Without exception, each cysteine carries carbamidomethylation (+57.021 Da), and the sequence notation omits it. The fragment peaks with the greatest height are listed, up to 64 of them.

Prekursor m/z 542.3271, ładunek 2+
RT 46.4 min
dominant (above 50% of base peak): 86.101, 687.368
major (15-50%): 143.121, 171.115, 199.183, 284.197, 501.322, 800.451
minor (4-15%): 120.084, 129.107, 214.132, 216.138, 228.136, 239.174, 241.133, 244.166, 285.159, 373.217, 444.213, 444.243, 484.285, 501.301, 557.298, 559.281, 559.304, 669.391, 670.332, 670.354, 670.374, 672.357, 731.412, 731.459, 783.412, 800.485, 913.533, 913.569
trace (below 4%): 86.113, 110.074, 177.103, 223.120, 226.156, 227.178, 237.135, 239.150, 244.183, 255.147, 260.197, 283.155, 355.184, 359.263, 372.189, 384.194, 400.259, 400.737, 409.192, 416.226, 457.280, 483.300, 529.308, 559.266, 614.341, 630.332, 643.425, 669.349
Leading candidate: GILIGETRPK (99%)
Molecular formula: C48H86N14O14
Calculated monoisotopic mass: 1082.6448 Da
Precursor error: -4.7 ppm
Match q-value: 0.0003
Precursor neutral mass: 1082.640 Da
Peak labels: 687.368 y6 | 800.451 y7 | 501.322 y4 | 171.115 b2 | 199.183 internal IL-CO | 284.197 b3 | 913.533 y8 | 244.166 y2 | 484.285 y4-NH3 | 670.354 y6-NH3 | 226.156 y2-H2O | 227.178 internal IL | 400.737 y7²⁺ | 400.259 y3 | 483.300 y4-H2O | 457.280 y8²⁺

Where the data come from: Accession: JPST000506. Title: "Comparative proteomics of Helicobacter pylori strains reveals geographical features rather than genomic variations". The sample: organism: Helicobacter pylori. enzyme=trypsin.